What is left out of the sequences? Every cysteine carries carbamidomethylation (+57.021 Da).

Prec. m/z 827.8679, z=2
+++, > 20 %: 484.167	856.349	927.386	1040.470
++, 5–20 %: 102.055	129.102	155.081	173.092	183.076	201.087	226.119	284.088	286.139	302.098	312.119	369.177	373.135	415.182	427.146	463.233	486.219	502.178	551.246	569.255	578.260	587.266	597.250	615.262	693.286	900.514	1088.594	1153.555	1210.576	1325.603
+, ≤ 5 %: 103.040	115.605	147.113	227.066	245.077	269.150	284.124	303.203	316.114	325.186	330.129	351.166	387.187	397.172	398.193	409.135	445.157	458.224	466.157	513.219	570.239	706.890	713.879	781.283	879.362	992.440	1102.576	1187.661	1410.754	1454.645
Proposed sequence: EAEDGIIAYDDCGVK - 99%
Modified residues: only the fixed ones; Elemental formula: C69H107N17O28S; Theoretical neutral mass: 1653.7192 Da; Intensity explained: 78%; Cleavages seen: 12 of 14; Organism: Homo sapiens; Residues whose order the peaks leave open: E1-A2, G13-V14
Labelled peaks: a1 = 102.055 | y1-18 = 129.102 | y1 = 147.113 | a2 = 173.092 | b2-18 = 183.076 | b2 = 201.087 | int. ED-18 = 227.066 | int. ED = 245.077 | int. EDG-18 = 284.088 | int. DGI = 286.139 | int. EDG = 302.098 | y3 = 303.203 | b3-18 = 312.119 | int. AED = 316.114 | b3 = 330.129 | int. AEDG = 373.135 | int. EDGI = 415.182 | b4-18 = 427.146 | b4 = 445.157 | y4 = 463.233 | b5-18 = 484.167 | b5 = 502.178 | y5 = 578.260 | a6 = 587.266 | b6-18 = 597.250 | b6 = 615.262 | y6 = 693.286 | y7 = 856.349 | y8 = 927.386 | y9 = 1040.470 | y10 = 1153.555 | y11 = 1210.576 | y12 = 1325.603 | y13 = 1454.645

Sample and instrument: The sample is from Homo sapiens. The sample: material: right atrium biopsy; clinical group: mitral valve regurgitation; fraction: 7. Proteolysis: trypsin. MS instrument: Q Exactive | fragmentation: HCD.